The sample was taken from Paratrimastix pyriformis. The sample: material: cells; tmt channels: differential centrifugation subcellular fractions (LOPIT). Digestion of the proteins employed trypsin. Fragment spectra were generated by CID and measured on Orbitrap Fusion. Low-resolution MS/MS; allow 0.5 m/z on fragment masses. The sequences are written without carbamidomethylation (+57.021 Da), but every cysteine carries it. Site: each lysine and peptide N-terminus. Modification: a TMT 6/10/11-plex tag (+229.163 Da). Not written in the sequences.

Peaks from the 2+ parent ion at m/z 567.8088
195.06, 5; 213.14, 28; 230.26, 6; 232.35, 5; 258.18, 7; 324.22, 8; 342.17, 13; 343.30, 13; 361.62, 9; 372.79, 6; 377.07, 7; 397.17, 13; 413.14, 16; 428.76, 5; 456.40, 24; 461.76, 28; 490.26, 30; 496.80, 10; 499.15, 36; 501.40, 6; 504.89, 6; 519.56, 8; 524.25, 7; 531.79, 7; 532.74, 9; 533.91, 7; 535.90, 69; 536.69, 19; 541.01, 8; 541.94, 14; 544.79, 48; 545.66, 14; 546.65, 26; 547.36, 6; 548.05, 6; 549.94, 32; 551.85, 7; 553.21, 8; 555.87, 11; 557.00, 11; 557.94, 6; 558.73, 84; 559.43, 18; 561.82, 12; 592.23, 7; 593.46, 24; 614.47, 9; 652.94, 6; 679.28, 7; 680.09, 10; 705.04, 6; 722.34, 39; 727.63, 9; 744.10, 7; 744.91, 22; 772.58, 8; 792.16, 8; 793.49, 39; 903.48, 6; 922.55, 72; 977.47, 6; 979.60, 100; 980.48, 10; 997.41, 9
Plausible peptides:
1. LLHEAEGH: 0.99
Modified residues: only the fixed ones
Elemental formula: C47[13C]4H80N13[15N]O15
Intensity explained: 50%
Backbone bonds with an ion: 7 of 7
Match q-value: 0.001
Measured neutral mass: 1133.603 Da
Annotation: {"y2": 213.14, "y3": 342.17, "y4": 413.14, "y6": 679.28, "b1": 343.30, "b2": 456.40, "b3": 593.46, "b4": 722.34, "b5": 793.49, "b6": 922.55, "b6^2": 461.76, "b7": 979.60, "b7^2": 490.26, "y2-H2O": 195.06, "y3-H2O": 324.22, "y5-H2O": 524.25, "y7^2 or b5^2": 397.17, "precursor-H2O^2": 558.73, "b7 M+1": 980.48}